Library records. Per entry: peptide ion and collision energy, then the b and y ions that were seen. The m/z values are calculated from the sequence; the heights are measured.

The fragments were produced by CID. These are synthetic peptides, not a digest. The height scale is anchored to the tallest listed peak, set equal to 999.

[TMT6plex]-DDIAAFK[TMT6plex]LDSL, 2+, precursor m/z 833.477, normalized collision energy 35
345.197:50 <b_1>
460.224:180 <b_2>
573.308:50 <b_3>
610.358:80 <b_7^2+>
644.345:70 <b_4>
661.382:10 <y_10^2+>
666.900:80 <b_8^2+>
715.382:70 <b_5>
724.414:999 <b_9^2+>
767.930:150 <b_10^2+>
804.503:100 <y_5>
862.451:30 <b_6>
951.571:50 <y_6>
1022.608:50 <y_7>
1093.646:70 <y_8>
1206.729:120 <y_9>
1321.756:40 <y_10>

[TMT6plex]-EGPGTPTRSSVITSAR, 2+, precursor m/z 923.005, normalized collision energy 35
359.213:40 <b_1>
416.234:20 <b_2>
434.236:10 <y_4>
513.287:10 <b_3>
547.320:20 <y_5>
570.308:20 <b_4>
600.315:10 <b_10^2+>
646.388:20 <y_6>
649.849:10 <b_11^2+>
671.356:70 <b_5>
706.391:40 <b_12^2+>
715.392:60 <y_14^2+>
733.420:20 <y_7>
743.902:999 <y_15^2+>
756.915:40 <b_13^2+>
800.431:60 <b_14^2+>
820.452:60 <y_8>
835.949:120 <b_15^2+>
869.457:50 <b_7>
1025.558:30 <b_8>
1112.590:10 <b_9>
1174.654:20 <y_11>
1298.690:10 <b_11>
1411.774:20 <b_12>
1486.797:10 <y_15>
1512.822:10 <b_13>
1670.891:50 <b_15>

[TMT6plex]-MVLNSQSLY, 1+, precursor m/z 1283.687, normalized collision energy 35
361.211:30 <b_1>
460.279:200 <b_2>
573.363:260 <b_3>
687.406:340 <b_4>
774.438:250 <b_5>
902.497:579 <b_6>
923.483:10 <y_8>
989.529:809 <b_7>
1102.613:999 <b_8>